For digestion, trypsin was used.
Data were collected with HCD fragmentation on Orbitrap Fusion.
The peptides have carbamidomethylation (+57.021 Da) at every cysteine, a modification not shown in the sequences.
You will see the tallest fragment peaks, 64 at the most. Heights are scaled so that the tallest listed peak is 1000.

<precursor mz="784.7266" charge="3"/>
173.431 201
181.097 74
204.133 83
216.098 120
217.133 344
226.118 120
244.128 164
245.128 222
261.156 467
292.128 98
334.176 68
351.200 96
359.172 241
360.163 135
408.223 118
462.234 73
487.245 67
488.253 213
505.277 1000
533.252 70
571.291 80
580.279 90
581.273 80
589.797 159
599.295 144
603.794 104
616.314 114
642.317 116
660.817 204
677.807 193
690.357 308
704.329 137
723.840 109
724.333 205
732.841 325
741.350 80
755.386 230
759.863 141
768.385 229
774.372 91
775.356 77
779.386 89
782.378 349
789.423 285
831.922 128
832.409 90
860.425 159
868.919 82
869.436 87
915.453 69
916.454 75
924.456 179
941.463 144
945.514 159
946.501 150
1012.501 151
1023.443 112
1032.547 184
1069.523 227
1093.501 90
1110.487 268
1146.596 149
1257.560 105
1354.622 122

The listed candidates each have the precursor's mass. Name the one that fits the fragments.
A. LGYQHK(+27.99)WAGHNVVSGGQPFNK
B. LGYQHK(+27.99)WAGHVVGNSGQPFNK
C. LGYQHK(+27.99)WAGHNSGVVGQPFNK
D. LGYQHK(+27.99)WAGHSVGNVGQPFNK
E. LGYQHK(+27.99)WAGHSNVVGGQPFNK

C, namely LGYQHK(+27.99)WAGHNSGVVGQPFNK.

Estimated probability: 90%
Peak annotations:
- y4, 505.277
- y2, 261.156
- b14^2, 782.378
- internal-PF-CO, 217.133
- b13^2, 732.841
- y6, 690.357
- y7, 789.423
- internal-PFN, 359.172
- b6, 755.386
- b9, 1069.523
- internal-PF, 245.128
- y4-NH3, 488.253
- b13-NH3^2, 724.333
- b11^2, 660.817
- y10, 1032.547
- b17^2, 924.456
- y2-NH3, 244.128
- y9, 945.514
- b16^2, 860.425
- b8, 1012.501
- y11, 1146.596
- b5, 599.295
- b7, 941.463
- b12^2, 704.329
- b15^2, 831.922
- internal-QP, 226.118
- y3, 408.223
- y5-NH3, 616.314
- b13-H2O^2, 723.840
- b10^2, 603.794
- internal-YQ, 292.128
- y16-NH3^2, 868.919
- b4, 462.234
- b17-H2O^2, 915.453
- b3, 334.176